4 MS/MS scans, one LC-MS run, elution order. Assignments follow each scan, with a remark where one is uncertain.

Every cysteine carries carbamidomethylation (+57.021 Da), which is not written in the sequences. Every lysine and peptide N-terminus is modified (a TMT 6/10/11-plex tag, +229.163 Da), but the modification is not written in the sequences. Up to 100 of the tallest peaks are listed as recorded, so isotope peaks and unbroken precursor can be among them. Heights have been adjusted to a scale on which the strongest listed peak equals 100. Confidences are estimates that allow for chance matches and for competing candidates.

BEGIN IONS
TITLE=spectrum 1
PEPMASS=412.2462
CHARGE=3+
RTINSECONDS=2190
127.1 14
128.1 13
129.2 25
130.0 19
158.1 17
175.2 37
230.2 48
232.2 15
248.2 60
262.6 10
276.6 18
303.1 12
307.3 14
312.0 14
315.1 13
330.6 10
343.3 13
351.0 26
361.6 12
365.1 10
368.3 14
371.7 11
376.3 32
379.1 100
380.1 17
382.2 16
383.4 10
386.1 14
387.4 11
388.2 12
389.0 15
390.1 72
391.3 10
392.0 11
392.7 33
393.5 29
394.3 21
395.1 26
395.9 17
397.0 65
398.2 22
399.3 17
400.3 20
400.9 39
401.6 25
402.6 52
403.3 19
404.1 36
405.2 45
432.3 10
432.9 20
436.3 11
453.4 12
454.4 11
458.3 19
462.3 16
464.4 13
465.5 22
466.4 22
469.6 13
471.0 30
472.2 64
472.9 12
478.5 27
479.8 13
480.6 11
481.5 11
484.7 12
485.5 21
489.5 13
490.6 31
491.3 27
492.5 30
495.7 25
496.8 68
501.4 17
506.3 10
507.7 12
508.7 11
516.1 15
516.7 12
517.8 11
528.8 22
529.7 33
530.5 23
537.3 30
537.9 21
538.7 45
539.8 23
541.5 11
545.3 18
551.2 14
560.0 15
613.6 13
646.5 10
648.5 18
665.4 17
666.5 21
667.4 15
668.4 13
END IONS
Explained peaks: nothing assigned
Possible identities: not identified
Neutral mass: 1233.717 Da

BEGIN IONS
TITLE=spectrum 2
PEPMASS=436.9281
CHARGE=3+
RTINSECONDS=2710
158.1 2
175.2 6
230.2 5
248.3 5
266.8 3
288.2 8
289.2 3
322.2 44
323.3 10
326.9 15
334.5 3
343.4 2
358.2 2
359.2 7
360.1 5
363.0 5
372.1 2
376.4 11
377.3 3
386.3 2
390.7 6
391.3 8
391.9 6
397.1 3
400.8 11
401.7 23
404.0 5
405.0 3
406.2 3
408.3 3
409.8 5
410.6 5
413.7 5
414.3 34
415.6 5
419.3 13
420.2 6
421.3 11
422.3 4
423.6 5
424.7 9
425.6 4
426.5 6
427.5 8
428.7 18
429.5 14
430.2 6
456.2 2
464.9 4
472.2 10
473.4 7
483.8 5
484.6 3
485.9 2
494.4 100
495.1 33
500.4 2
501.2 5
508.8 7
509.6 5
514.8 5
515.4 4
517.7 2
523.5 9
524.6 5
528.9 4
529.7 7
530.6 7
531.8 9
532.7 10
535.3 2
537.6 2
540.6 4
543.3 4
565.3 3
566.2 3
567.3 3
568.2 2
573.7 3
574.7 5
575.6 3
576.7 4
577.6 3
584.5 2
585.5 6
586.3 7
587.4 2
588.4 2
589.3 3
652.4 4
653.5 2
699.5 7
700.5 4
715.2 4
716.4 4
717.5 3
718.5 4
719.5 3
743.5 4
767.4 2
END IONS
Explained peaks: 175.2: y1 | 359.2: y3 | 419.3: b5++ | 472.2: y4 | 523.5: b2 | 586.3: y5 | 587.4: y5 isotope | 699.5: y6 | 700.5: y6 isotope
Possible identities:
1. HRSLNLPSR (low)
Neutral mass: 1307.762 Da

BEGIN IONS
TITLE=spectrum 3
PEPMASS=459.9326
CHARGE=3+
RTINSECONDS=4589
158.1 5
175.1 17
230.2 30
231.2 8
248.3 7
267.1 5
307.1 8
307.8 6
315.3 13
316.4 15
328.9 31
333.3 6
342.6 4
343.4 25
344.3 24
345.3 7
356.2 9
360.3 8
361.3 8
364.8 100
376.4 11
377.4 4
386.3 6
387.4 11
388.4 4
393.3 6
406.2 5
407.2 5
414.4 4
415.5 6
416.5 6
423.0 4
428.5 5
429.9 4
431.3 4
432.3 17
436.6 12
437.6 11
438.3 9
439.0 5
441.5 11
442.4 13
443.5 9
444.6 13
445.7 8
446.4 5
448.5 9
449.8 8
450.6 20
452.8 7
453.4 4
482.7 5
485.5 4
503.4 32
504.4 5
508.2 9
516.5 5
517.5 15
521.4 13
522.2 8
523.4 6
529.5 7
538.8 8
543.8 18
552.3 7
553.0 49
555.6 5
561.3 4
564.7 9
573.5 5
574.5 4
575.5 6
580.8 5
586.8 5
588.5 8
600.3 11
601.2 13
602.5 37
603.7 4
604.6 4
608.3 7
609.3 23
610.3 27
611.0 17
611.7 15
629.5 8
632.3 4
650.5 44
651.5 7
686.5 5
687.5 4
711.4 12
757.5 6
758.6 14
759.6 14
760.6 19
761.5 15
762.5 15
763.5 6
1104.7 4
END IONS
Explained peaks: 175.1: y1 | 364.8: b4++ | 386.3: b1 | 432.3: y4 | 438.3: b5++ | 503.4: y5 | 504.4: y5 isotope | 517.5: b7++ | 543.8: b8-H2O++ | 553.0: b8++ | 602.5: b9++ | 650.5: y6 | 651.5: y6 isotope | 711.4: b4-NH3 | 1104.7: b8
Possible identities:
1. RLNDFASAVR (very high)
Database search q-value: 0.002
Neutral mass: 1376.776 Da
Residues whose order the peaks leave open: L2-D4

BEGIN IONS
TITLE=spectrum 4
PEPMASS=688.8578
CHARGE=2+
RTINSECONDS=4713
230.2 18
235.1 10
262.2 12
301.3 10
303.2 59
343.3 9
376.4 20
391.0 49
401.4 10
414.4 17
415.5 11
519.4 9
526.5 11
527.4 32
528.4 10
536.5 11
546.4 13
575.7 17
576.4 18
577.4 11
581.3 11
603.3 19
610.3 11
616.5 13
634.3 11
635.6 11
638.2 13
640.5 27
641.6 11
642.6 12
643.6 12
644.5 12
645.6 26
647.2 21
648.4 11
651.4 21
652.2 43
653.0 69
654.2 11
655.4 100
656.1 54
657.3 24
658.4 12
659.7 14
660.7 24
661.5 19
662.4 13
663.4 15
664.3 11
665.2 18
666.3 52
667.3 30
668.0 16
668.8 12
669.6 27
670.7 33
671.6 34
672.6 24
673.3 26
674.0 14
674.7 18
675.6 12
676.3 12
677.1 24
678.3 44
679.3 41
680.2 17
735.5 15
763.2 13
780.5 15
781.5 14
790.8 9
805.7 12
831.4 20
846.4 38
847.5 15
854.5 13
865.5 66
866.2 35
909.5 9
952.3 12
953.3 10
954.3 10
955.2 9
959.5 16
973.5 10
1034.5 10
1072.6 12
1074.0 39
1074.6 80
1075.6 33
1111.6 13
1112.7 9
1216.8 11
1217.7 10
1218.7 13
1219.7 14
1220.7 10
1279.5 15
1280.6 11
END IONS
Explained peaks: 303.2: y2 | 343.3: b1 | 546.4: y4 | 603.3: b3 | 831.4: b5 | 959.5: b6 | 1034.5: y8 | 1074.6: b7 | 1075.6: b7 isotope
Possible identities:
1. LMEVEQDQR (low)
Neutral mass: 1375.701 Da

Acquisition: Organism(s): Mus musculus. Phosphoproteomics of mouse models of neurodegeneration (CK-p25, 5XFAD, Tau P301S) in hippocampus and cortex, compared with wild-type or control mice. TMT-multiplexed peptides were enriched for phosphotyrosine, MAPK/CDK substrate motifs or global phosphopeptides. The protease used was trypsin. Spectra were acquired by CID fragmentation. Expect fragment mass errors of up to 0.5 m/z.